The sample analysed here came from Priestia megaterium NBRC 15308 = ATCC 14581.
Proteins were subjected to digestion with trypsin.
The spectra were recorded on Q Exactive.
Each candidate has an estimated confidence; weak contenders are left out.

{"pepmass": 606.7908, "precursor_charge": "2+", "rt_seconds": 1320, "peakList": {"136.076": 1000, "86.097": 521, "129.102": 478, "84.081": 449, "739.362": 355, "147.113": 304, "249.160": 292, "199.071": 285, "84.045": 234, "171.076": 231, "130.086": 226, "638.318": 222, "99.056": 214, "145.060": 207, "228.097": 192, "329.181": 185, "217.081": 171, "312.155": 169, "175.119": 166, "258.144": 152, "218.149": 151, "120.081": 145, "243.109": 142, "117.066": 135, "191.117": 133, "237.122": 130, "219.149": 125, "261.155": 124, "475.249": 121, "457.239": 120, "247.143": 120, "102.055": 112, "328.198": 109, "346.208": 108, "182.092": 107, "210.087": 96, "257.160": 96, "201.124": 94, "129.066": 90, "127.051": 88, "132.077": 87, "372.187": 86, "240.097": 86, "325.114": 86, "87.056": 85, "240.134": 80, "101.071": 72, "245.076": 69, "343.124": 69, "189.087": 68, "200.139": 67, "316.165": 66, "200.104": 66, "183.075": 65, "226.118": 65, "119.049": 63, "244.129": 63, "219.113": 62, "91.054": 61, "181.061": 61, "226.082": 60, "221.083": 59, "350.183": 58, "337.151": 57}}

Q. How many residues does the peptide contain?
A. Residues: 11.

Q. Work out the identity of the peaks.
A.
84.045 → imm E-H2O
84.081 → imm K-NH3
86.097 → imm L/I
101.071 → imm Q
102.055 → imm E
117.066 → a2
127.051 → b2-H2O
129.102 → y1-H2O
130.086 → y1-NH3
136.076 → imm Y
145.060 → b2
147.113 → y1
171.076 → ST-H2O internal
189.087 → ST internal
199.071 → TD-H2O internal
200.104 → QA internal
200.139 → y2-H2O
201.124 → y2-NH3
217.081 → TD internal
218.149 → y2
228.097 → b3-H2O
328.198 → y3-H2O
329.181 → y3-NH3
343.124 → b4-H2O
346.208 → y3
457.239 → y4-H2O
475.249 → y4
638.318 → y5
739.362 → y6

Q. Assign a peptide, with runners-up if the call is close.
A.
1. GSTDLTYEQAK: almost certain, 99%